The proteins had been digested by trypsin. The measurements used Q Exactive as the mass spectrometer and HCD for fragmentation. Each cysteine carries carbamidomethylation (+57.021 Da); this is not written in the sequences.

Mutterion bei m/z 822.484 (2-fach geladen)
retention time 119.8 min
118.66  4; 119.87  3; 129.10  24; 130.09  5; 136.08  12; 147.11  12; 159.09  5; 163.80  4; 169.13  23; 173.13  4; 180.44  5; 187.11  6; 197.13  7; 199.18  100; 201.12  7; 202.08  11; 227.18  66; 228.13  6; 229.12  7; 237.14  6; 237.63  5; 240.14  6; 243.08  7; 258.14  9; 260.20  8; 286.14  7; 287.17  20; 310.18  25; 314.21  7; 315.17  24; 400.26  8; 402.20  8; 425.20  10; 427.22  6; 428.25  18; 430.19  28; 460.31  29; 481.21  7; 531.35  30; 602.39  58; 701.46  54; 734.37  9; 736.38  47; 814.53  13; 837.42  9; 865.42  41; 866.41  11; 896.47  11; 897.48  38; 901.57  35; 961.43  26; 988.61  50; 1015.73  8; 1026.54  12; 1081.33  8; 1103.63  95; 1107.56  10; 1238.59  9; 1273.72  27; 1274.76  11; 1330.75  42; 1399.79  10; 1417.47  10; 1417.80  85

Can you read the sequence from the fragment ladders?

Precursor m/z = 822.484, charge = 2+, neutral mass = 1642.953 Da.

The y ladder begins at 19.018 (water plus a proton) and is read from the C-terminus:
y1 147.11: +128.09 = K
y2 260.20: +113.09 = L/I
y4 460.31: +200.11 = a gap that could be L/I + S, or T + V
y5 531.35: +71.04 = A
y6 602.39: +71.04 = A
y7 701.46: +99.07 = V
y8 814.53: +113.07 = L/I
y9 901.57: +87.04 = S
y10 988.61: +87.04 = S
y11 1103.63: +115.02 = D
y13 1273.72: +170.09 = a gap that could be A + V, or G + L/I
y14 1330.75: +57.03 = G
y15 1417.80: +87.05 = S
Taking the last y ion from MH+ leaves 226.16 = tentatively L/I + L/I

Here is the b series, read from the N-terminus and starting from a proton (1.007):
b2 227.18: +226.17 = tentatively L/I + L/I
b3 314.21: +87.03 = S
b ion 428.25: +114.04 = tentatively N, or G + G

The complement of y 1273.72 lies 57.00 from b 428.25: G
The complement of y 1103.63 lies 113.09 from b 428.25: L/I

Reading, N- to C-terminus: [gap 226.17]SGGLDSSLVAA[gap 200.11]LK (unresolved stretches are given as masses). Any L could be I.

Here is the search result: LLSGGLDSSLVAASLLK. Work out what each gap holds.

226.17 Da is LL, whose residues add up to 226.168.
200.11 Da is SL, whose residues add up to 200.116.
The peptide's calculated mass is 1642.951 Da.

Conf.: firm, 99%
Marked peaks: 147.11 = y1, 260.20 = y2, 460.31 = y4, 531.35 = y5, 602.39 = y6, 701.46 = y7, 814.53 = y8, 901.57 = y9, 988.61 = y10, 1103.63 = y11, 1273.72 = y13, 1330.75 = y14, 1417.80 = y15, 227.18 = b2, 314.21 = b3, 428.25 = b5, 129.10 = y1-H2O, 130.09 = y1-NH3, 1399.79 = y15-H2O, 199.18 = a2, 173.13 = LS-CO internal, 201.12 = LS internal, 202.08 = SGG internal, 228.13 = GGL internal, 229.12 = LD internal, 240.14 = LSG-H2O internal, 258.14 = LSG internal, 286.14 = GLD internal, 315.17 = LSGG internal